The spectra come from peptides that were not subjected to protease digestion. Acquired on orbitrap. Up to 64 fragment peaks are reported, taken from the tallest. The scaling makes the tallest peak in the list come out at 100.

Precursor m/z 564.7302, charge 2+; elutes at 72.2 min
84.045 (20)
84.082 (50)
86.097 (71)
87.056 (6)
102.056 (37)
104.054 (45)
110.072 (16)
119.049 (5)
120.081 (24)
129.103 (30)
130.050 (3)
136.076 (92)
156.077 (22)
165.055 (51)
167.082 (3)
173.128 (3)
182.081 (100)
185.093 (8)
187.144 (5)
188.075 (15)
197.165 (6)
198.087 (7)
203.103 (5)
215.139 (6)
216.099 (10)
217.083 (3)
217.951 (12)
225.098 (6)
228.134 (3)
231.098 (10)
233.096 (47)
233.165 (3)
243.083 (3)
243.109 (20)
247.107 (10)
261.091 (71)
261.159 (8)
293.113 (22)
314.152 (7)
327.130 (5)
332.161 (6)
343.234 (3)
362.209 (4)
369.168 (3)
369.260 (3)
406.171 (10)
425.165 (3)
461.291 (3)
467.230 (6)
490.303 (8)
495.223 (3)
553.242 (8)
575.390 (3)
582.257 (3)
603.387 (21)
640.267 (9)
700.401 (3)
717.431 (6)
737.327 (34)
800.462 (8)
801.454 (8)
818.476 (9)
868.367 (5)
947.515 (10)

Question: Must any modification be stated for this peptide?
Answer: No, none.

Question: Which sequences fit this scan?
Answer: MEMPSFYSH
Confidence: 99%

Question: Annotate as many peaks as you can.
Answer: imm E-H2O = 84.045; imm E = 102.056; imm M = 104.054; imm H = 110.072; imm F = 120.081; imm Y = 136.076; y_1 = 156.077; y_2-H2O = 225.098; a_2 = 233.096; b_2-H2O = 243.083; y_2 = 243.109; b_2 = 261.091; int(PSF-H2O) = 314.152; int(PSF) = 332.161; y_6^2+ = 369.168; y_3 = 406.171; int(PSFY) = 495.223; y_4 = 553.242; int(PSFYS) = 582.257; y_6 = 737.327; y_7 = 868.367
Likely co-fragmented peptide: KTLFLNTEY, charge 2, m/z 564.80; its peaks: y_1 = 182.081; b_3 = 343.234; b_4 = 490.303; b_5 = 603.387; b_6 = 717.431; b_7 = 818.476; b_8 = 947.515